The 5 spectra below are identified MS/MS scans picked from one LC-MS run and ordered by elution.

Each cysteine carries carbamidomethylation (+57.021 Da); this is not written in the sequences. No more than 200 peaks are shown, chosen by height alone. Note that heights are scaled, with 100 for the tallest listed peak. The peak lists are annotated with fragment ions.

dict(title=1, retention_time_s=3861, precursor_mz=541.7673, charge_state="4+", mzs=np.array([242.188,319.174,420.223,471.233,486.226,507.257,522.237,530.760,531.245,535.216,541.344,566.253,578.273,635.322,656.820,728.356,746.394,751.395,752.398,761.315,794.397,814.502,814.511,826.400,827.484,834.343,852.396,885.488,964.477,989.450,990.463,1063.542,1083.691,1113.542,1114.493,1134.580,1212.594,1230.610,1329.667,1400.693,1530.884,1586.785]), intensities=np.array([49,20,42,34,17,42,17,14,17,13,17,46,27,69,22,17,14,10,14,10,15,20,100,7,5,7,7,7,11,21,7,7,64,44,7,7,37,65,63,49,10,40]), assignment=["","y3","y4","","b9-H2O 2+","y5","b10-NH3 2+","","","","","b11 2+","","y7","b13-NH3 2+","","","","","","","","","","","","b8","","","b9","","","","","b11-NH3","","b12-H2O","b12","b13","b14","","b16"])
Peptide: EHNGDSLVHAAVVAEGASTGSR (confidence 0.99)

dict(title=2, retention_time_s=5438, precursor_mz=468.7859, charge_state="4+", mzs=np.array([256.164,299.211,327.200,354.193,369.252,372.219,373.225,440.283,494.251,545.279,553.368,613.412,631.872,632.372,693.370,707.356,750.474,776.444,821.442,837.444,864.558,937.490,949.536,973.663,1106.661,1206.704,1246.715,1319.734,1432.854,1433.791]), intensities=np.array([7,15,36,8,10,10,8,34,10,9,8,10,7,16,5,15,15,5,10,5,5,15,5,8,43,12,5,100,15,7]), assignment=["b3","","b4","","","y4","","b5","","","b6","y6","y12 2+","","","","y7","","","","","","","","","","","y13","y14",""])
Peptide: IAAAILGGVDQIHIKPGAK (confidence 0.90)

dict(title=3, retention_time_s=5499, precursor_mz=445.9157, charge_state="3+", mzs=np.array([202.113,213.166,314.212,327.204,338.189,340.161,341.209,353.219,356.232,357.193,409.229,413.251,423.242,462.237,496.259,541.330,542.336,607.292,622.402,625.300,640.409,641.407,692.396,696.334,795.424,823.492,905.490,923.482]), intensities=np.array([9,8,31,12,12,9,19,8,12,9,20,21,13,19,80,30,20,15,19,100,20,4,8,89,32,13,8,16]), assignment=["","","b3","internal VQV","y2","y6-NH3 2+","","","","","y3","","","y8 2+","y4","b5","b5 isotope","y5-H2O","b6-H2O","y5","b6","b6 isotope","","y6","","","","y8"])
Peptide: TVLVQVAESAYR (confidence 0.99)

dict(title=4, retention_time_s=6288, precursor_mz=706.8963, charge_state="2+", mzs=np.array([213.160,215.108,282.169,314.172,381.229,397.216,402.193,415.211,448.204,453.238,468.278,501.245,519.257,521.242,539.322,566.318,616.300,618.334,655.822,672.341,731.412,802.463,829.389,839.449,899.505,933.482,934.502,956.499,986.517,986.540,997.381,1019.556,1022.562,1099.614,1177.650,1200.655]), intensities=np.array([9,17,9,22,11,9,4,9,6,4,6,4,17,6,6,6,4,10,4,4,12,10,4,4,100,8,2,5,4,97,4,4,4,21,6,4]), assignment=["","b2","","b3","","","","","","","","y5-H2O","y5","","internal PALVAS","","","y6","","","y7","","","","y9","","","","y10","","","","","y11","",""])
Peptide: VDVISPALVASEGR (confidence 0.90)

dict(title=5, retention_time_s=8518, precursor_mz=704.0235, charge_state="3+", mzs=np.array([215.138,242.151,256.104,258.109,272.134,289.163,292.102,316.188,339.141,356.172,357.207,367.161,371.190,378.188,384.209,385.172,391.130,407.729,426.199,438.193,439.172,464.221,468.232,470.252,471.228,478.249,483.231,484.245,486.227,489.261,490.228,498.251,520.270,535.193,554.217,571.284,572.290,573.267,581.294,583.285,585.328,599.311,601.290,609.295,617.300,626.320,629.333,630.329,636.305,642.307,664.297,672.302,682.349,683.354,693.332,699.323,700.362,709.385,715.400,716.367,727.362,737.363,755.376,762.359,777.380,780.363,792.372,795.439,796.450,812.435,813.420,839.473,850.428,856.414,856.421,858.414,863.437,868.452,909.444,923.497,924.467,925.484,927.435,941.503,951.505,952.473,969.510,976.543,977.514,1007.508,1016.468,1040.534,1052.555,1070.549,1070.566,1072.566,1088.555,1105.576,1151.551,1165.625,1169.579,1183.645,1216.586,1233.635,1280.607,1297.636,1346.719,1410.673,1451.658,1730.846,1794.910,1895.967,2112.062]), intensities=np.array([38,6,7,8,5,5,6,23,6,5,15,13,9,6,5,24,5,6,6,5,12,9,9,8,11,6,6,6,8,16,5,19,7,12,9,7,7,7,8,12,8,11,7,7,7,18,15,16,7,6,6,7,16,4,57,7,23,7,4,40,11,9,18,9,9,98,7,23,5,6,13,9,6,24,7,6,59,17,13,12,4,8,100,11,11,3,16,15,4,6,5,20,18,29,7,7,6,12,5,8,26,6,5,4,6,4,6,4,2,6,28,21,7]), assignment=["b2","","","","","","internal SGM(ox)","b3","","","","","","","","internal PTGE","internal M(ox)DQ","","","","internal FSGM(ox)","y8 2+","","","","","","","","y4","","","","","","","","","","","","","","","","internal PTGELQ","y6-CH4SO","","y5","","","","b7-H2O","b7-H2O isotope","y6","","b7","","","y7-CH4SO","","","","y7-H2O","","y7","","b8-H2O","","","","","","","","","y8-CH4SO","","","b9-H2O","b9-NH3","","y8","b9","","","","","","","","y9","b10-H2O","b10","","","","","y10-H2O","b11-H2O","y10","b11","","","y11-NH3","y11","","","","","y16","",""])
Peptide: TLTPTGELQELFSGM(ox)DQVK (confidence 0.99)

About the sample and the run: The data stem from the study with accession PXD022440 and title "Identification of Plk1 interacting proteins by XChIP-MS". The sample analysed here came from Xenopus laevis. Sample conditions: material: chromatin immunoprecipitate from sperm nuclei replicated in egg extract; extract: formaldehyde cross-linked chromatin immunoprecipitation, in-gel tryptic digest. Digested with trypsin. The mass spectrometer used for acquisition was TripleTOF 4600.